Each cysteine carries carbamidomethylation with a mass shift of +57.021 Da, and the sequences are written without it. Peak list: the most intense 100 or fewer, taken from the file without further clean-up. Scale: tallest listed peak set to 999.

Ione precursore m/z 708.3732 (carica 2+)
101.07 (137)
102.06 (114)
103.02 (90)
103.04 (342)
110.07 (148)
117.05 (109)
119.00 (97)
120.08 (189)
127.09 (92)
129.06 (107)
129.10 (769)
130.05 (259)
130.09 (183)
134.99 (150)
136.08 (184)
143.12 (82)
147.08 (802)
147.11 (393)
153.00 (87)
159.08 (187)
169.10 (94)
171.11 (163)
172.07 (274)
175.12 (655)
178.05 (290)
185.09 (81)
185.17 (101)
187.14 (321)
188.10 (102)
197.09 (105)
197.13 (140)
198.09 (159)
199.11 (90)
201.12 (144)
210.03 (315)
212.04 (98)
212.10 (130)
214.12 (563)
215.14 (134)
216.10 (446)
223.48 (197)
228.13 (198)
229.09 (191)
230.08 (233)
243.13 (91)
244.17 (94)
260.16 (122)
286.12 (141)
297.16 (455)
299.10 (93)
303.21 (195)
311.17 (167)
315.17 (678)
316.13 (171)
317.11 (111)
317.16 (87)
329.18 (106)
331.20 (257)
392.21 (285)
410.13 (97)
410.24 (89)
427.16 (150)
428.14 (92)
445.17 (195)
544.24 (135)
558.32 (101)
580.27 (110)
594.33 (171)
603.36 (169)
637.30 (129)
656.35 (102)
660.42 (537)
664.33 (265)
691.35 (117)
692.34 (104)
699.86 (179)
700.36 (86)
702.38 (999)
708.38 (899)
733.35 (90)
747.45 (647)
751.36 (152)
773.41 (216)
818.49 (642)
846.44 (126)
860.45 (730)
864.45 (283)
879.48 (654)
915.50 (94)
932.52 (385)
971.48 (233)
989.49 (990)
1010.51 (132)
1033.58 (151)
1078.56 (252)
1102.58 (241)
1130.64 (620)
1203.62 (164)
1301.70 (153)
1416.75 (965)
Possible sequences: {"NGGGPTNASPFIKR": "99%"}
PTMs: none; Error: +0.1 ppm; Explained intensity: 20%; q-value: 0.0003; From protein: Transcription initiation factor IIF subunit alpha (TFG1, P41895); Position in protein: 11-24; Organism: Saccharomyces cerevisiae; Neutral mass: 1414.732 Da; Stretches of unproven order: T6-N7, P10-I12
What each peak is: immonium F 120.08, b2+ 172.07, y1+ 175.12, int(GGP) 212.10, b3+ 229.09, b4+ 286.12, y2+ 303.21, y11++ 594.33, y5+ 660.42, prec-NH3++ 699.86, y6+ 747.45, y7+ 818.49, y8-NH3+ 915.50, y9+ 1033.58, y10+ 1130.64, y13+ 1301.70

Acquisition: Species listed for the study: Chlamydomonas reinhardtii and Saccharomyces cerevisiae. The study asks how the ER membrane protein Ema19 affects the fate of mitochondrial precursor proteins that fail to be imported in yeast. The sample: material: cell lysate; medium: full medium with 2% glucose; extract: GFP-Trap co-immunoprecipitation, on-bead tryptic digest. The enzyme used for digestion was trypsin. Run on Q Exactive HF. These are deconvoluted peaks, so an ion of higher charge, the precursor included, can appear at its 1+ m/z.